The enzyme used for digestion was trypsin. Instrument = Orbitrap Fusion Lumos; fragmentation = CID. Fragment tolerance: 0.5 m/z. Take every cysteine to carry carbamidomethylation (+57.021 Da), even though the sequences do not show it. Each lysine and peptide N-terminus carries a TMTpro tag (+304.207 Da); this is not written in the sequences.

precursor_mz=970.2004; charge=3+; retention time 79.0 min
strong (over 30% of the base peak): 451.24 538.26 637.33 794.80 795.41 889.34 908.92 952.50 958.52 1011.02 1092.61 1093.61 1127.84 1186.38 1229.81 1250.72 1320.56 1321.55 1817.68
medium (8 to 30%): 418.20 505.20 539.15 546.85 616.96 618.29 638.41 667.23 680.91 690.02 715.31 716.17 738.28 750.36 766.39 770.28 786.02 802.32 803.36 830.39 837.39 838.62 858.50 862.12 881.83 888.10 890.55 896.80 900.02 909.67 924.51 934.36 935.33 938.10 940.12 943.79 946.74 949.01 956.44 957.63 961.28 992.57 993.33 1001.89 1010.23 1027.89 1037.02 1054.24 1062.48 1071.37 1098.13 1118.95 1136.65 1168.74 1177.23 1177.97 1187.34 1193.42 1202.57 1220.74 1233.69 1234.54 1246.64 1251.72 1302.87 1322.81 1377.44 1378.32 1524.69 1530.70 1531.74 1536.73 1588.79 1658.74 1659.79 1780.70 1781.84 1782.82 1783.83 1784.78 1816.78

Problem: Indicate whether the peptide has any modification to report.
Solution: No, there is none to report.

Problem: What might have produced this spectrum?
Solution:
1) ISPLSSPCSSPLQGTPASSLVSK, 99%

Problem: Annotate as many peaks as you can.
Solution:
  451.24 y1
  538.26 y2
  637.33 y3
  750.36 y4
  837.39 y5
  924.51 y6
  1092.61 y8
  546.85 y8^2
  1250.72 y10
  690.02 y11^2
  1588.79 y13
  795.41 y13^2
  838.62 y14^2
  881.83 y15^2
  1011.02 y17^2
  1054.24 y18^2
  1202.57 y21^2
  418.20 b1
  505.20 b2
  715.31 b4
  889.34 b6
  1320.56 b10
  1530.70 b12
  1658.74 b13
  858.50 b14^2
  1816.78 b15
  908.92 b15^2
  1136.65 b20^2
  1186.38 b21^2
  1229.81 b22^2
  900.02 b15-H2O^2
  1177.23 b21-H2O^2
  1220.74 b22-H2O^2
  958.52 a7
  1233.69 b9 or y10-NH3
  539.15 y2+i
  638.41 y3+i
  716.17 b4+i
  1093.61 y8+i
  1251.72 y10+i
  1321.55 b10+i
  1531.74 b12+i
  1659.79 b13+i

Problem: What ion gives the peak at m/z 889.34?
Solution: Ion b6 is the peak at m/z 889.34: the first 6 residues (ISPLSS), charge 1+.